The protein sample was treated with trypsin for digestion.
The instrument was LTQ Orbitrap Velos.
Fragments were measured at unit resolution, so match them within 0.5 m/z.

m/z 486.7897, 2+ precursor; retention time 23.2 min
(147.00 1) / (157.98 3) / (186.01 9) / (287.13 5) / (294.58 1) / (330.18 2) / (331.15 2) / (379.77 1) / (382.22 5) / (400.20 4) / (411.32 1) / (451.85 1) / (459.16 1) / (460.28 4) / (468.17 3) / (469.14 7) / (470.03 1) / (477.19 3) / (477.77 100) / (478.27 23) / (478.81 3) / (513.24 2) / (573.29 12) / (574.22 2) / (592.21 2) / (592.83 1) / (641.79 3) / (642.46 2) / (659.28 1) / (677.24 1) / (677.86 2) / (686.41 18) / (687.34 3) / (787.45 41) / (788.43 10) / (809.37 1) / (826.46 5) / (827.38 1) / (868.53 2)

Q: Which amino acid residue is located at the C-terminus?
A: The residue is lysine (K).

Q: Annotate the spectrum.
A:
460.28 y4
573.29 y5 +L
287.13 y5²⁺
400.20 b4
513.24 b5 +L
826.46 b8 +EAL
382.22 b4-H2O
186.01 a2
477.77 precursor-H2O²⁺
574.22 y5+i
827.38 b8+i

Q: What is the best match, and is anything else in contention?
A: NVVSLEALK (confidence 95%)

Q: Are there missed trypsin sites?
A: No site was missed.

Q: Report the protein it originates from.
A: Zinc finger protein 554 (ZNF554, Q86TJ5), residues 80 to 88.